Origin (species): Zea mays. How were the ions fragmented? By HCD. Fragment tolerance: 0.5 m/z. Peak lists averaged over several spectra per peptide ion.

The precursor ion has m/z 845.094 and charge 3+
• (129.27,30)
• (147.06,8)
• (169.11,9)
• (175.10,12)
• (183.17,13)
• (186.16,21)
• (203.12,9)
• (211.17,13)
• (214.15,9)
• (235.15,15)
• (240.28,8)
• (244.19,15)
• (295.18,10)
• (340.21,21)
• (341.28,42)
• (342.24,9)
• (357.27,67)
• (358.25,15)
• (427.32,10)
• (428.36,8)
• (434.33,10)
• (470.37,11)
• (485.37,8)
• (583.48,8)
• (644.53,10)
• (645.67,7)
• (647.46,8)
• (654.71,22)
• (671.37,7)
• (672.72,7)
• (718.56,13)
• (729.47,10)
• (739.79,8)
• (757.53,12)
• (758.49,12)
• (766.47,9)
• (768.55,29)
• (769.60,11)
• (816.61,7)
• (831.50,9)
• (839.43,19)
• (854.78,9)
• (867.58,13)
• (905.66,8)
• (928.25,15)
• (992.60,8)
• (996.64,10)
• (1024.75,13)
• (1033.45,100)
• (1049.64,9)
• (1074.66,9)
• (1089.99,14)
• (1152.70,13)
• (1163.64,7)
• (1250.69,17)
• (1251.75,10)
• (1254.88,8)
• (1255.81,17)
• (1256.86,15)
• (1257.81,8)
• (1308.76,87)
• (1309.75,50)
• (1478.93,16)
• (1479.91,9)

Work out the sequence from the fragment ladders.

The precursor appears at m/z 845.094 with charge 3+; its neutral mass is 2532.260 Da.

y ions read from the C-terminal end; the starting point is water plus a proton (19.018):
y1 147.06: +128.04 = K/Q
y2 244.19: +97.13 = P
y3 341.28: +97.09 = P
y4 428.36: +87.08 = S
y5 485.37: +57.01 = G
y6 671.37: +186.00 = W
y7 758.49: +87.12 = S
y8 905.66: +147.17 = F
y9 992.60: +86.94 = S
y10 1049.64: +57.04 = G
y11 1163.64: +114.00 = N
y12 1250.69: +87.05 = S
Step from the final y ion to the whole peptide (MH+): 1282.58 = a gap, left open

b series, read from the N-terminus, starting from a proton (1.007):
b? 470.37: +469.36 = a gap, left open
b? 583.48: +113.11 = L/I
b? 768.55: +185.07 = a gap consistent with A + N, or G + K/Q
b? 867.58: +99.03 = V
b? 996.64: +129.06 = E

From b 996.64, y 1250.69 and the neutral mass: 286.94 = a gap consistent with M + R, or T + W

What the steps support is [469.36]L[185.07]VE[286.94]SNGSFSWGSPP(K/Q); they leave the rest open. I and L are not distinguished.

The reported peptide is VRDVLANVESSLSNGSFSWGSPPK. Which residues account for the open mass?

469.36: VRDV, 469.265 by calculation
185.07: AN, 185.080 by calculation
286.94: SSL, 287.148 by calculation
Its calculated mass is 2532.261 Da, and the precursor gives 2532.260.

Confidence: 99%
Ion assignments: 147.06 is y1, 186.16 is b3 2+, 244.19 is y2, 341.28 is y3, 428.36 is y4, 434.33 is b8 2+, 470.37 is b4, 485.37 is y5, 583.48 is b5, 671.37 is y6, 758.49 is y7, 768.55 is b7, 839.43 is p-H2O 3+, 867.58 is b8, 905.66 is y8, 992.60 is y9, 996.64 is b9, 1049.64 is y10, 1152.70 is b11-H2O, 1163.64 is y11, 1250.69 is y12, 1251.75 is y12 13C